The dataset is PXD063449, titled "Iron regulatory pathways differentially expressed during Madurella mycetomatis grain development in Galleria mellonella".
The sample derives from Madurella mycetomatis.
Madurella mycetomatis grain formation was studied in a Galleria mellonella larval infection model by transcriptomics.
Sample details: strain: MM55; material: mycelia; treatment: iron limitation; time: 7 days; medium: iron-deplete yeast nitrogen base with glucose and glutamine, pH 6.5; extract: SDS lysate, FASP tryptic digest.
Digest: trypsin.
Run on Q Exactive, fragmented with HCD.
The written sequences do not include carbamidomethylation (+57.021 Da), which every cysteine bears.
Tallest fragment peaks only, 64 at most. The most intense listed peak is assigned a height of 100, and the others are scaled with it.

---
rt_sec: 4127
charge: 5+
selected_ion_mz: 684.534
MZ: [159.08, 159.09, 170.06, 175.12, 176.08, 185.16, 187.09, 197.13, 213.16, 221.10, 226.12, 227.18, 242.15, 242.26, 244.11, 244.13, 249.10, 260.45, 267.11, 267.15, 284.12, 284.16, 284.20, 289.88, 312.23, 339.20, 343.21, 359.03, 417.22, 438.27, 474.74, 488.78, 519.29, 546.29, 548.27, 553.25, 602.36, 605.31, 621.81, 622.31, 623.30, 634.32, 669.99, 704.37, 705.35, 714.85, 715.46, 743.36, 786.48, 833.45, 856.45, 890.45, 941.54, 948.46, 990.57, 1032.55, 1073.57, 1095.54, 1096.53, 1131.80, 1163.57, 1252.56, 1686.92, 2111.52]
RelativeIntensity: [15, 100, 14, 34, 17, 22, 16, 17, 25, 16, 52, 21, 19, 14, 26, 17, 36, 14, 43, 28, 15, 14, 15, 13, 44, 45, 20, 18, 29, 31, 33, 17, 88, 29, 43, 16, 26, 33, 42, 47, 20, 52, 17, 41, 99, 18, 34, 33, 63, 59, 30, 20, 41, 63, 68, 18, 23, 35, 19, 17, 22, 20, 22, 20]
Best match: EHPQLVWTVKEDDENLGWFFDKADGSVTR
Probability: 99%
Could also be: none in contention
Modified residues: none; Intensity explained: 59%; Organism: Madurella mycetomatis; Neutral mass: 3417.634 Da
Fragment annotation: 159.09 -> Imm-W, 175.12 -> y1, 185.16 -> int. LV-CO, 213.16 -> int. LV, 226.12 -> int. PQ, 242.15 -> int. QL, 244.11 -> int. GW, 244.13 -> int. DK, 249.10 -> b2-H2O, 267.11 -> b2, 339.20 -> int. PQL, 417.22 -> y8(2+), 438.27 -> int. PQLV, 474.74 -> y9(2+), 519.29 -> y5, 548.27 -> y10(2+), 605.31 -> b5, 621.81 -> y11(2+), 622.31 -> y11(2+) iso1, 634.32 -> y6, 704.37 -> b6, 705.35 -> y7, 714.85 -> y12(2+), 743.36 -> y13(2+), 833.45 -> y8, 890.45 -> b7, 948.46 -> y9, 1095.54 -> y10